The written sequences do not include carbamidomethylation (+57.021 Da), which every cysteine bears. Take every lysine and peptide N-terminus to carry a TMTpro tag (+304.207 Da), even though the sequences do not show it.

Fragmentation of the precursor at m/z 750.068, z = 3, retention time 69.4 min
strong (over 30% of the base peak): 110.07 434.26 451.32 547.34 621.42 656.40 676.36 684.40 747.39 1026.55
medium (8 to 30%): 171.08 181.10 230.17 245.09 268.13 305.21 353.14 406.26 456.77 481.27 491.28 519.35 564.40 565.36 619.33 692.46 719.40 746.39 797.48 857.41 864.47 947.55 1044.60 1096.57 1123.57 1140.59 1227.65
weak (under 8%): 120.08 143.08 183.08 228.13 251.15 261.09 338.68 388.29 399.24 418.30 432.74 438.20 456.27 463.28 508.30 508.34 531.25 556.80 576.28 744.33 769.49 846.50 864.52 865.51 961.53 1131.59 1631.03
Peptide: ELHLNDNPM(+15.99)GDAGLK
How sure: 99%
Mods: oxidation on M9 | Monoisotopic mass: 2247.1815 Da | Matched intensity: 61% | Bond coverage: 11 of 14 | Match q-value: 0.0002 | Neutral mass: 2247.182 Da | Stretches of unproven order: P8-D11
Matched peaks:
- 684.40: b3
- 547.34: b2
- 434.26: b1
- 451.32: y1
- 110.07: immonium H
- 621.42: y3
- 656.40: a3
- 1026.55: b6
- 692.46: y4
- 1123.57: b7-NH3
- 1140.59: b7
- 564.40: y2
- 797.48: b4
- 1044.60: y8-CH4SO
- 406.26: a1
- 245.09: int. PM(+15.99)
- 305.21: whole tag
- 947.55: y7-CH4SO
- 519.35: a2
- 251.15: int. LH
- 228.13: int. LN
- 456.27: b5²⁺
- 769.49: a4
- 846.50: y6-H2O
- 399.24: b4²⁺

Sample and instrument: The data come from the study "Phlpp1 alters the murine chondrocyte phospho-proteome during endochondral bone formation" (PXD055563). Biological source: Mus musculus. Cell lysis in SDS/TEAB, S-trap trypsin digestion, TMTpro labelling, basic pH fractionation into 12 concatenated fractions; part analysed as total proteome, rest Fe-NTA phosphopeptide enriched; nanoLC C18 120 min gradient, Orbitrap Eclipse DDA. Experimental condition: material: chondrocytes; extract: total protein (unenriched); fraction: 10. The protease here was trypsin.